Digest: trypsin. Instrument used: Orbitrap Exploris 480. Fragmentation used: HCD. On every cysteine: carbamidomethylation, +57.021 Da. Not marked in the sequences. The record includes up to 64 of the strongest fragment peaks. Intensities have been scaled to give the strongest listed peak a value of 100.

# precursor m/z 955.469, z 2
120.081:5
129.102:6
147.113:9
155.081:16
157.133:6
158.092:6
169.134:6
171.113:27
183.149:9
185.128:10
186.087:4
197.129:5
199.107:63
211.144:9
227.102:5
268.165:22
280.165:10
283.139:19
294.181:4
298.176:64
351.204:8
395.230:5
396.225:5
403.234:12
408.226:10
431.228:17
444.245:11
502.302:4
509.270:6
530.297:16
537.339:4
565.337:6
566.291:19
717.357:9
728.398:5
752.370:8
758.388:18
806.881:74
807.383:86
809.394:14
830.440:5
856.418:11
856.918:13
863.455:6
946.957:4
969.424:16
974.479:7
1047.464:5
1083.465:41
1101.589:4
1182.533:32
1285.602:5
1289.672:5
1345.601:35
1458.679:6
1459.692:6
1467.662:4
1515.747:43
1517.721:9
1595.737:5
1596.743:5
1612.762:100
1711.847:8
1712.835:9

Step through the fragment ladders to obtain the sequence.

The precursor at m/z 955.469 with charge 2+ has a neutral mass of 1908.923 Da.

We read the y series from the C-terminus, starting from water plus a proton (19.018):
y1 147.113: +128.095 = K
y2 294.181: +147.068 = F
y3 351.204: +57.023 = G
y4 408.226: +57.022 = G
y5 509.270: +101.044 = T
y6 566.291: +57.021 = G
y7 752.370: +186.079 = W
y8 809.394: +57.024 = G
y9 969.424: +160.030 = C(+57.02)
y10 1083.465: +114.041 = N
y11 1182.533: +99.068 = V
y12 1345.601: +163.068 = Y
y13 1458.679: +113.078 = L/I
y15 1612.762: +154.083 = a gap that may be G + P (this step gives no order)
y16 1711.847: +99.085 = V
Difference between MH+ and the last y ion: 198.08 = a gap that may be P + T (this step gives no order)

The b ions, taken from the N-terminus, build up from a proton (1.007):
b2 199.107: +198.100 = a gap that may be P + T (this step gives no order)
b3 298.176: +99.069 = V
b4 395.230: +97.054 = P
b6 565.337: +170.107 = a gap that may be A + V, or G + L/I (this step gives no order)
b7 728.398: +163.061 = Y

b 395.230 plus y 1458.679 differs from the neutral mass plus two protons by 57.03 = G

That gives {198.100}VPGLYVNCGWGTGGFK; these steps do not settle the rest. Each L may be isoleucine.

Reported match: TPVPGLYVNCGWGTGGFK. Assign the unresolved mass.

198.100 Da is TP, whose residues add up to 198.100.
Calculated mass 1908.919 Da; observed 1908.923 Da.

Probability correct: 0.99
Peak identities: 120.081 [immonium F], 129.102 [y1-H2O], 147.113 [y1], 155.081 [int(PG)], 169.134 [int(PV-CO)], 171.113 [a2], 197.129 [int(PV)], 199.107 [b2], 268.165 [int(PGL)], 280.165 [b3-H2O], 294.181 [y2], 298.176 [b3], 351.204 [y3], 395.230 [b4], 408.226 [y4], 431.228 [int(PGLY)], 509.270 [y5], 530.297 [int(PGLYV)], 537.339 [a6], 565.337 [b6], 566.291 [y6], 728.398 [b7], 752.370 [y7], 806.881 [y15++], 807.383 [y15++ isotope], 809.394 [y8], 856.418 [y16++], 856.918 [y16++ isotope], 946.957 [precursor-NH3++], 969.424 [y9], 1083.465 [y10], 1182.533 [y11], 1345.601 [y12], 1458.679 [y13], 1459.692 [y13 isotope], 1595.737 [y15-NH3], 1596.743 [y15-NH3 isotope], 1612.762 [y15], 1711.847 [y16]
Probable second peptide in the scan: NAPLPETSSAIISWPEAK/2 at m/z 956.00, with 186.087 [b2], 283.139 [b3], 396.225 [b4], 444.245 [y4], 717.357 [y6], 830.440 [y7], 1101.589 [y10], 1289.672 [y12]